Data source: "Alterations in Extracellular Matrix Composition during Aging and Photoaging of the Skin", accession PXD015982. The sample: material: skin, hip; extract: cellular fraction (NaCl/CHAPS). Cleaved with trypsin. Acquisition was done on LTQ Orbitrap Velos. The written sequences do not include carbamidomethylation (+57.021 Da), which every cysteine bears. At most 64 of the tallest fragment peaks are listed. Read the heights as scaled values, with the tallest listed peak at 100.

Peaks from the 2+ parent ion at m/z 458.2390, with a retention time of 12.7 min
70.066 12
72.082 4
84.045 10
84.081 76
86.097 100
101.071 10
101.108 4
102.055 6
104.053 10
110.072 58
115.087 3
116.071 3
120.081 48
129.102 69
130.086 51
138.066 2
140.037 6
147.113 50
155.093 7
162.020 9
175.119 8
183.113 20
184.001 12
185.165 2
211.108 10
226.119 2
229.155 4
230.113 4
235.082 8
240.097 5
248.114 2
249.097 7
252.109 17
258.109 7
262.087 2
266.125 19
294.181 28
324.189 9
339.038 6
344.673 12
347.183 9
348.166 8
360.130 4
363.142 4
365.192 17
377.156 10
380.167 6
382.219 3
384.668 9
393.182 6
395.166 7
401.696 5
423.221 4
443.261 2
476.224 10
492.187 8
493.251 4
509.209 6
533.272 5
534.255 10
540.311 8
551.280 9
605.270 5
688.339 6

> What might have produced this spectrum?
LNHQEFK
Probability: 0.99

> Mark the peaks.
y1 (147.113); y2 (294.181); y3 (423.221); y4 (551.280); y5 (688.339); y5²⁺ (344.673); y6²⁺ (401.696); b3 (365.192); b4 (493.251); y1-H2O (129.102); y1-NH3 (130.086); y4-H2O (533.272); y4-NH3 (534.255); y6-NH3²⁺ (393.182); b2-NH3 (211.108); b3-H2O (347.183); b3-NH3 (348.166); b4-NH3 (476.224); b5-NH3 (605.270); QE-CO internal (230.113); QE-H2O internal (240.097); NH internal (252.109); QE internal (258.109); HQ internal (266.125); HQE-H2O internal (377.156); NHQ internal (380.167); HQE internal (395.166); NHQE internal (509.209); imm E-H2O (84.045); imm K-NH3 (84.081); imm L/I (86.097); imm Q (101.071); imm K (101.108); imm E (102.055); imm H (110.072); imm F (120.081)

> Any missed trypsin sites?
Count: 0.

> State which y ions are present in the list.
y1, y2, y3, y4, y5 and y6.

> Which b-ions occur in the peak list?
b3 and b4.